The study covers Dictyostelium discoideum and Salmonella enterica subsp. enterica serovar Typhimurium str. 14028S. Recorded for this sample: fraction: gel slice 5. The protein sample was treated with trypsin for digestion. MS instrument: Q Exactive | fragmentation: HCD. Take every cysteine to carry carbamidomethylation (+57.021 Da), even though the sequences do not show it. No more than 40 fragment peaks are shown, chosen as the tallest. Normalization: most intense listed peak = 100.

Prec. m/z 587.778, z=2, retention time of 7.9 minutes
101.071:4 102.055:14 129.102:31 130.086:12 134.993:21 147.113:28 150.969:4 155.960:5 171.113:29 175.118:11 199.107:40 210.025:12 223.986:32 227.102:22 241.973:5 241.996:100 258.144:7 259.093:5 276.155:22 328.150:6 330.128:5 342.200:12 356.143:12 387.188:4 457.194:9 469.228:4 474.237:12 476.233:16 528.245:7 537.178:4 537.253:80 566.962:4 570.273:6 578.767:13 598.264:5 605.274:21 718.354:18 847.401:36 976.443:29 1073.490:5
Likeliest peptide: TPEEIEAEEK
Posterior probability: 0.99
Modified residues: none
Elemental formula: C49H79N11O22
Intensity explained: 67%
Backbone bonds with an ion: 8 of 9
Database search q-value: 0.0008
Observed mass: 1173.541 Da
What each peak is: 537.253 -> y9^2, 199.107 -> b2, 847.401 -> y7, 129.102 -> y1-H2O, 976.443 -> y8, 171.113 -> a2, 147.113 -> y1, 276.155 -> y2, 227.102 -> int(PE), 605.274 -> y5, 718.354 -> y6, 476.233 -> y4, 102.055 -> immonium E, 578.767 -> precursor-H2O^2, 356.143 -> int(PEE), 130.086 -> y1-NH3, 457.194 -> b4, 258.144 -> y2-H2O, 528.245 -> y9-H2O^2, 328.150 -> b3, 570.273 -> b5, 259.093 -> int(EE), 1073.490 -> y9, 330.128 -> int(EAE), 469.228 -> int(PEEI), 387.188 -> y3-H2O